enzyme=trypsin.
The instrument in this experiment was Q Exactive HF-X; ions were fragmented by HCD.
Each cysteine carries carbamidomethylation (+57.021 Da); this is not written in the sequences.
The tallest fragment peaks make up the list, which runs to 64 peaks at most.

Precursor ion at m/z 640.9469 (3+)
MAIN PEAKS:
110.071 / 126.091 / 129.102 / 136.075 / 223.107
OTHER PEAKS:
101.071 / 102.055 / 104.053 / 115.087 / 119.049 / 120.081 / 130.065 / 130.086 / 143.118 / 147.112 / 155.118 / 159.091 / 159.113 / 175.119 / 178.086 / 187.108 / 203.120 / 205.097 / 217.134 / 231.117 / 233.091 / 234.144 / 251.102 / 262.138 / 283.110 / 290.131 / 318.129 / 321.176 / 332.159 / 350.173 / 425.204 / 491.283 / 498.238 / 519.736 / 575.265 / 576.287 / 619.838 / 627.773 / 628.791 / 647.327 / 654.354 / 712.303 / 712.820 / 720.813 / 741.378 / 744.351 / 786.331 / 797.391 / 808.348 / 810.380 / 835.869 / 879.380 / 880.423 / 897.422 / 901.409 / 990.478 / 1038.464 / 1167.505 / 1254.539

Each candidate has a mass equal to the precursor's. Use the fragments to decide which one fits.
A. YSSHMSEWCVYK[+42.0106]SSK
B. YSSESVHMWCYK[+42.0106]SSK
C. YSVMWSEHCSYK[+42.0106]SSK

YSVMWSEHCSYK[+42.0106]SSK (C). Compare the matched b and y ions: 8 for A, 8 for B and 17 for C.

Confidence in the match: secure, 99%
Ion assignments:
y1 147.112
y2 234.144
y3 321.176
y4 491.283
y6 741.378
y7 901.409
y8 1038.464
y8^2 519.736
y9 1167.505
y10 1254.539
y10^2 627.773
y11^2 720.813
y12^2 786.331
y13^2 835.869
y14^2 879.380
b2 251.102
b3 350.173
y1-18 129.102
y1-17 130.086
y11-17^2 712.303
b2-18 233.091
b3-18 332.159
a2 223.107
internal SV-28 159.113
internal SV 187.108
internal VM-28 203.120
internal VM 231.117
internal MW-28 290.131
internal MW 318.129
imm E 102.055
imm M 104.053
imm H 110.071
imm K(ac)-17 126.091
imm Y 136.075
imm K(ac) 143.118
imm W 159.091